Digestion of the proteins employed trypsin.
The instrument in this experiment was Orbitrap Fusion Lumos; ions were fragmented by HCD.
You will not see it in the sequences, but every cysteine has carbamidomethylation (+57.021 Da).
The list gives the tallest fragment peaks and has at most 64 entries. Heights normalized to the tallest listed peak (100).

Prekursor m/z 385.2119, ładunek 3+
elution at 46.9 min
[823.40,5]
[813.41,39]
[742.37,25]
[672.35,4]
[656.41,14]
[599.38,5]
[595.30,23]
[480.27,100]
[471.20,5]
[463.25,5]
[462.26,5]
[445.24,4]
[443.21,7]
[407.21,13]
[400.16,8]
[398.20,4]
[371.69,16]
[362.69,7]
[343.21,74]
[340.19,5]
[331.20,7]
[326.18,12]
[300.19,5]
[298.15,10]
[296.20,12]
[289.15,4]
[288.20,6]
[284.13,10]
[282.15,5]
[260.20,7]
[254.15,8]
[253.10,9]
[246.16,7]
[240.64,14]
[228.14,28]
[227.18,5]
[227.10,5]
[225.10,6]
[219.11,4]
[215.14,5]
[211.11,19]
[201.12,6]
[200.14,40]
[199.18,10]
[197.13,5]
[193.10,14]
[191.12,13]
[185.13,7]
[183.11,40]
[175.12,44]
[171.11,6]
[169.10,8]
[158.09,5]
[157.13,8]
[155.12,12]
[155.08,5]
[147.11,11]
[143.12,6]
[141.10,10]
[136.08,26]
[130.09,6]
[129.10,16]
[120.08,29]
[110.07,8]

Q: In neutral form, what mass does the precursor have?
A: Subtract 1.00728 from the m/z and multiply the result by 3: 1152.614 Da.

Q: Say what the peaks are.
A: y1 +R at 175.12, y2 +A at 246.16, y3 +P at 343.21, y4 +H at 480.27, y4++ at 240.64, y5 +D at 595.30, y5++ at 298.15, y6 +F at 742.37, y6++ at 371.69, y7 +A at 813.41, y7++ at 407.21, b2 +LN at 228.14, y1-NH3 at 158.09, y3-NH3 at 326.18, y4-H2O at 462.26, y4-NH3 at 463.25, y5-H2O++ at 289.15, y6-H2O++ at 362.69, y7-H2O++ at 398.20, b2-NH3 at 211.11, a2 at 200.14, int(PA-CO) at 141.10, int(IA-CO) at 157.13, int(PA) at 169.10, int(IA) at 185.13, int(AF-CO) at 191.12, int(AF) at 219.11, int(DH-CO) at 225.10, int(DH) at 253.10, int(FDH) at 400.16, int(AFDH) at 471.20, immonium H at 110.07, immonium F at 120.08

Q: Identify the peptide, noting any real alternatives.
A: LNIAFDHPAR
P(correct): 0.99
Competing matches: -

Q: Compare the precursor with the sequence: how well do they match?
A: By calculation the m/z is 385.2086, which means an error of +8.5 ppm.

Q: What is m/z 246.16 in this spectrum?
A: The peak at m/z 246.16 belongs to y2, i.e. the last 2 residues (AR), charge 1+.